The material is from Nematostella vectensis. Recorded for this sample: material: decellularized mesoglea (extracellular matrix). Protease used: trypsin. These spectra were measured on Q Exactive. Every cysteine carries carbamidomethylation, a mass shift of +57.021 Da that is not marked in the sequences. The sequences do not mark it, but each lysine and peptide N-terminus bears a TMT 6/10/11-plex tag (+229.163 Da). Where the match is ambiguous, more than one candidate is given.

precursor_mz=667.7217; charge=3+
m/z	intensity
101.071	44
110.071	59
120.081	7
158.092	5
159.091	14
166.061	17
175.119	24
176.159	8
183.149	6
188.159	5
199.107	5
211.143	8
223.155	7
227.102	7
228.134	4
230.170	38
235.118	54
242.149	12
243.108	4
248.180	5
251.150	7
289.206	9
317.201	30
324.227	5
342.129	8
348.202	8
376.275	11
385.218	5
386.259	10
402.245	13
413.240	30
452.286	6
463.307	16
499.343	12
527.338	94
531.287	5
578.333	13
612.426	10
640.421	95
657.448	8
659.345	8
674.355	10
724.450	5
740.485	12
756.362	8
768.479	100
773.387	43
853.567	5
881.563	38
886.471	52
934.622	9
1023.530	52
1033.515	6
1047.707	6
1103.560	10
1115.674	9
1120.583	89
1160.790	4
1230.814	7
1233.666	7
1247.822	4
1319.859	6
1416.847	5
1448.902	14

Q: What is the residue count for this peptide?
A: Number of residues: 15.

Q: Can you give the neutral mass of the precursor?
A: Mass (neutral) 2000.143 Da, computed as (m/z − 1.00728) × 3.

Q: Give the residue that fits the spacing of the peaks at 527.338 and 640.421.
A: The separation is 113.083, consistent with leucine or isoleucine (L/I) at residue mass 113.084.

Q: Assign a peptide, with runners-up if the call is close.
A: SPLLQLPHLNQENLR
Assignment confidence: 99%

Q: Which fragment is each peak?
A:
ion	m/z
immonium Q	101.071
immonium H	110.071
y1-NH3	158.092
y1	175.119
internal PL-CO	183.149
internal PL	211.143
internal HL-CO	223.155
internal LN	228.134
tag ion	230.170
internal PH	235.118
internal LQ	242.149
internal NQ	243.108
internal HL	251.150
a1	289.206
b1	317.201
internal PLL	324.227
internal LPH	348.202
y3-NH3	385.218
a2	386.259
y3	402.245
internal PLLQ	452.286
a3	499.343
b3	527.338
y4	531.287
a4	612.426
b4	640.421
y5	659.345
a5	740.485
y6-NH3	756.362
b5	768.479
y6	773.387
a6	853.567
b6	881.563
y7	886.471
y8	1023.530
y9-NH3	1103.560
b8	1115.674
y9	1120.583
y10	1233.666

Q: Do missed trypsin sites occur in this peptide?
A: Missed cleavages: none.

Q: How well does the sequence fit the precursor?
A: The expected m/z is 667.7196, making the error +3.1 ppm.

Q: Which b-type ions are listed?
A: b1, b3, b4, b5, b6 and b8.